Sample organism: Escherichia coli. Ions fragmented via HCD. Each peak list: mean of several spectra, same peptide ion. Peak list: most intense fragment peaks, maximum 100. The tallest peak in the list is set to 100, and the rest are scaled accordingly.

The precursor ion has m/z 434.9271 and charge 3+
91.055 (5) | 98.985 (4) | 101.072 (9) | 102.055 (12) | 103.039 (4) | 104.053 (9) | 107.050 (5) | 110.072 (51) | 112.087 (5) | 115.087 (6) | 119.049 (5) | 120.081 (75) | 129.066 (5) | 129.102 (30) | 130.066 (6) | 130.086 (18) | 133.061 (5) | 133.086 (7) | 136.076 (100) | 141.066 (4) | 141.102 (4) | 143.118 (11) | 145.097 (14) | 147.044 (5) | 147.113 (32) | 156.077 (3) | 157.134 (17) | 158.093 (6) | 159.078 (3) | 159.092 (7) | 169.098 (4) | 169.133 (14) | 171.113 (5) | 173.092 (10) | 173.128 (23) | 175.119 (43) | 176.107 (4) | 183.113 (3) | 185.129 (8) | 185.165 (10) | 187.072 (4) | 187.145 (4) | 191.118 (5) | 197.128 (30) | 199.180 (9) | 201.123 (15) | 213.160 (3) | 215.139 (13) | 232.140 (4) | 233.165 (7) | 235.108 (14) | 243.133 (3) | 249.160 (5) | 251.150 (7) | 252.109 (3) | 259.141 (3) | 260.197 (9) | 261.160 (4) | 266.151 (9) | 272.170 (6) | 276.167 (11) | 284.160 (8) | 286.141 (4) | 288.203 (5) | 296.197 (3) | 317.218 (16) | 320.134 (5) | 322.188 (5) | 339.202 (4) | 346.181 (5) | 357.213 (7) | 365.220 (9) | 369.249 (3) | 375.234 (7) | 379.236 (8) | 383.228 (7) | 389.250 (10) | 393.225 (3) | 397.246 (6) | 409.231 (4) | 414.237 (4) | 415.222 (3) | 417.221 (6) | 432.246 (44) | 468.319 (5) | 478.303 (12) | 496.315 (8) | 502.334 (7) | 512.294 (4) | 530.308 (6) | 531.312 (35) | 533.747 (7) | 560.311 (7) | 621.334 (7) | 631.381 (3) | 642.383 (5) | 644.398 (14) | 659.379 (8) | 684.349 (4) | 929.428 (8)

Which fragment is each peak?
129.10 -> y1-H2O, 130.09 -> y1-NH3, 136.08 -> immonium Y, 147.11 -> y1, 169.13 -> a2, 197.13 -> b2, 260.20 -> y2, 266.15 -> PVS-H2O internal, 284.16 -> PVS internal, 286.14 -> N[Deamidated]GI internal, 296.20 -> b3, 317.22 -> y3, 365.22 -> b4-H2O, 383.23 -> b4, 397.25 -> PVSI internal, 414.24 -> y4-H2O, 415.22 -> y4-NH3, 432.25 -> y4, 468.32 -> a5, 478.30 -> b5-H2O, 496.32 -> b5, 531.31 -> y5, 560.31 -> PVSIY internal, 631.38 -> a6, 644.40 -> y6, 659.38 -> b6

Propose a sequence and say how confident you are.
1. VPVSIYLVN[Deamidated]GIK (confidence 99%)

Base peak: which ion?
The identity of the m/z 136.076 peak is immonium Y: the immonium ion of tyrosine.

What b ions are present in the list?
b2, b3, b4, b5 and b6.

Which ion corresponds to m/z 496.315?
m/z 496.315 is due to b5, that is, the first 5 residues (VPVSI), charge 1+.